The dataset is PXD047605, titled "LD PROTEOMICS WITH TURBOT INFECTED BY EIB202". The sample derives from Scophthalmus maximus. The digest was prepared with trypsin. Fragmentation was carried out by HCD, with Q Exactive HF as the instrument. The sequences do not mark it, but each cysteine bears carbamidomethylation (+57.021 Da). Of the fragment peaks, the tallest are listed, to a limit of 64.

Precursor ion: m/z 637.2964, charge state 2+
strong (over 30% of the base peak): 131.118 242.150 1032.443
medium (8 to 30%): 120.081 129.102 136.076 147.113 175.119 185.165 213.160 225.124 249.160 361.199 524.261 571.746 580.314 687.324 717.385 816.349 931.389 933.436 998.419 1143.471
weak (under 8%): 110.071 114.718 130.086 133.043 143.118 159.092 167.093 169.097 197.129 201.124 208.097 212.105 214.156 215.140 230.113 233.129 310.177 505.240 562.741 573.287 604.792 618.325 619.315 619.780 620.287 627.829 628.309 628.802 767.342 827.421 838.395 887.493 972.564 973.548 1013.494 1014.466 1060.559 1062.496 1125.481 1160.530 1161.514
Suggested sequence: LQTDEYYWR (confidence 99%)
Modified residues: none
Molecular formula: C59H80N14O18
Mass error: +0.6 ppm
Residues the ladder does not order: L1-Q2, D4-E5
Fragment annotation: 136.076 is immonium Y | 159.092 is immonium W | 175.119 is y1 | 212.105 is internal QT-H2O | 214.156 is a2 | 225.124 is b2-NH3 | 230.113 is internal QT | 242.150 is b2 | 361.199 is y2 | 524.261 is y3 | 571.746 is y8-H2O^2+ | 687.324 is y4 | 931.389 is y6 | 1032.443 is y7 | 1143.471 is y8-NH3